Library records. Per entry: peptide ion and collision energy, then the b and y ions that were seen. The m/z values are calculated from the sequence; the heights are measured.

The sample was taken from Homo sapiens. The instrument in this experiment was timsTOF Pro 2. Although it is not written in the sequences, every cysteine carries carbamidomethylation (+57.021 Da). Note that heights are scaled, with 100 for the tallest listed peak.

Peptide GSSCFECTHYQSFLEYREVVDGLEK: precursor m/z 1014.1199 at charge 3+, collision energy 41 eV
446.261 100 y4
668.841 20 y11^2+
725.383 41 y12^2+
987.994 71 y16^2+
1066.372 20 b9
1251.584 86 y20^2+
1298.049 47 b21^2+
1325.118 20 y21^2+
1383.102 59 b23^2+
1448.649 57 y23^2+

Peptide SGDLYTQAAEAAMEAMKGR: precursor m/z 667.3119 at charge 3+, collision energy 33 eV
260.088 75 b3
281.660 52 y5^2+
346.181 75 y6^2+
360.235 100 y3
482.739 89 y9^2+
491.276 55 y4
547.260 55 y10^2+
562.313 71 y5
582.779 17 y11^2+
618.297 46 y12^2+
682.326 40 y13^2+
691.356 42 y6
732.850 46 y14^2+
765.341 65 b7
893.433 17 y8
964.470 60 y9
1093.513 80 y10
1235.587 42 y12

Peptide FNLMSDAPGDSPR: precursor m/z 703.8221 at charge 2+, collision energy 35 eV
262.119 13 b2
359.204 46 y3
375.203 13 b3
474.231 27 y4
531.252 13 y5
628.305 100 y6
699.342 48 y7
901.401 84 y9
1032.442 49 y10
1145.526 29 y11

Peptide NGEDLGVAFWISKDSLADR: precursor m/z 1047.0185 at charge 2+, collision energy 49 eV
361.183 15 y3
416.141 45 b4
561.299 100 y5
586.247 14 b6
676.326 33 y6
756.352 100 b8
891.453 52 y8
903.421 37 b9
1004.537 55 y9
1190.616 38 y10
1337.685 15 y11
1408.722 42 y12
1564.812 14 y14

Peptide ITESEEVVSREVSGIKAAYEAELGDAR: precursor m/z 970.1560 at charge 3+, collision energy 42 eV
246.156 64 y2
418.204 39 y4
512.241 17 y9^2+
531.289 15 y5
660.331 15 y6
689.299 76 b6
731.368 31 y7
732.378 43 y14^2+
860.411 44 y8
907.978 100 b17^2+
943.497 91 b18^2+
1023.474 16 y9
1089.550 52 b20^2+
1094.511 29 y10
1125.068 33 b21^2+
1165.548 60 y11
1175.106 53 y22^2+
1293.643 31 y12
1332.156 35 b25^2+
1358.680 64 b12
1445.712 48 b13

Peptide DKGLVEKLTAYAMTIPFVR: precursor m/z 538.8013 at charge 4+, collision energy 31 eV
301.151 87 b3
414.235 85 b4
421.256 55 y3
513.303 42 b5
518.309 51 y4
631.393 73 y5
642.346 49 b6
732.440 18 y6
863.481 100 y7
883.525 51 b8

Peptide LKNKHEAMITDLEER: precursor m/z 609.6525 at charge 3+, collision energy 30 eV
304.162 20 y2
433.204 18 y3
476.755 100 b8^2+
533.297 33 b9^2+
546.288 10 y4
583.821 6 b10^2+
621.383 5 b5
641.335 13 b11^2+
661.315 37 y5
672.317 29 y11^2+
697.877 24 b12^2+
736.364 20 y12^2+
762.363 25 y6
762.398 15 b13^2+
793.386 19 y13^2+
875.447 32 y7
952.503 10 b8
1006.487 10 y8
1065.587 12 b9
1077.525 25 y9
1343.626 11 y11